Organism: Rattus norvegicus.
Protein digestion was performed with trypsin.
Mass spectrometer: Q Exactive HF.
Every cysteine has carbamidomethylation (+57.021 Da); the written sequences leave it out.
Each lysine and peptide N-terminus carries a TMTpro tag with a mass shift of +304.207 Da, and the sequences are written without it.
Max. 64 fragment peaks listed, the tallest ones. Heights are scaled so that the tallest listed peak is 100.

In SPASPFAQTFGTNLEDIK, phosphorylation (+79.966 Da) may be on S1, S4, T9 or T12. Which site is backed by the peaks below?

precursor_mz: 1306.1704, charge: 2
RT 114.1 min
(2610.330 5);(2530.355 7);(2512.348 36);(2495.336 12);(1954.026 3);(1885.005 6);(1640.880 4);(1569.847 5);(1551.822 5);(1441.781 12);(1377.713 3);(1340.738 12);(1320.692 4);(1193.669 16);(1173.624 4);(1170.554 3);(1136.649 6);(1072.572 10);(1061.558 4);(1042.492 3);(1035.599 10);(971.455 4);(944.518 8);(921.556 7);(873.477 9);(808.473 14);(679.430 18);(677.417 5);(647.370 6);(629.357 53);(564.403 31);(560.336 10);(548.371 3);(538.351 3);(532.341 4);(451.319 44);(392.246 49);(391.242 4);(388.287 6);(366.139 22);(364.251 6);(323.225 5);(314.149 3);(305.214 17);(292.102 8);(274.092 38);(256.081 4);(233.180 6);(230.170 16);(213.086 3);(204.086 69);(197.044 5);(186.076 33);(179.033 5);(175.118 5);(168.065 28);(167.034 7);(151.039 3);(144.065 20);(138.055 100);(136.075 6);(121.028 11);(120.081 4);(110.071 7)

SPAS(+79.97)PFAQTFGTNLEDIK, modified at S4. Putting the modification on S4 matches b(1)+ at 392.246 and b(3)+ at 560.336; putting it on S1 does not. The modification must be on S4, not on T9, to fit y(10)+ at 1441.781, y(11)+ at 1569.847 and y(14)+ at 1885.005. The site that agrees with y(8)+ at 1193.669, y(9)+ at 1340.738 and y(10)+ at 1441.781 is S4 and not T12.

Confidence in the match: firm
Annotated peaks:
- b(4)-H3PO4+, 629.357
- b(1)+, 392.246
- y(1)+, 451.319
- y(2)+, 564.403
- y(3)+, 679.430
- whole tag, 305.214
- y(8)+, 1193.669
- y(4)+, 808.473
- y(10)+, 1441.781
- y(9)+, 1340.738
- b(8)-H3PO4+, 1072.572
- b(3)+, 560.336
- y(6)+, 1035.599
- b(6)-H3PO4+, 873.477
- b(7)-H3PO4+, 944.518
- y(5)+, 921.556
- a(1)+, 364.251
- y(14)+, 1885.005
- y(7)+, 1136.649
- y(11)+, 1569.847
- y(11)-H2O+, 1551.822
- y(12)+, 1640.880
- b(10)-H3PO4+, 1320.692
- a(3)+, 532.341
- immonium F, 120.081
- b(9)-H3PO4+, 1173.624
- y(17)-H3PO4++, 1061.558
- b(6)+, 971.455
- y(15)-H3PO4+, 1954.026
- b(11)-H3PO4+, 1377.713
- b(7)+, 1042.492
- b(8)+, 1170.554